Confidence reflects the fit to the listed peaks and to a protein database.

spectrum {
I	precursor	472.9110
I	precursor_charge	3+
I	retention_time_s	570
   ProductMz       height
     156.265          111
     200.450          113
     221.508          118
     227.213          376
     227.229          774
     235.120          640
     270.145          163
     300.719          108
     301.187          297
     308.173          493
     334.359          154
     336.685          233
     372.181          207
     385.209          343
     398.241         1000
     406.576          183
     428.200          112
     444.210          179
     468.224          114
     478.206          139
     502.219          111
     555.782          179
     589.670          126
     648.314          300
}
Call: VAHPQDPHHPPGK
Conf.: 90%
PTMs: none; Precursor mass error: +3.8 ppm; Bond coverage: 5 of 12; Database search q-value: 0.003; Protein: Actin-binding LIM protein 1 isoform X1 (ablim1b, A0AC58GVF0); Location: 83-95; Neutral mass: 1415.711 Da
Interpreted peaks: y3 +PGK at 301.187, y4 +P at 398.241, y6(2+) +HH at 336.685, y7(2+) +P at 385.209, b3 +VAH at 308.173, b6 +PQD at 648.314, internal HP at 235.120, internal PHH at 372.181, internal HPQD at 478.206

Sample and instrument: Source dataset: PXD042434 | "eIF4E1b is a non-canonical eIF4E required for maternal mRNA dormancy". The specimen is from Danio rerio. Digestion enzyme: trypsin. Ion dissociation was performed by HCD.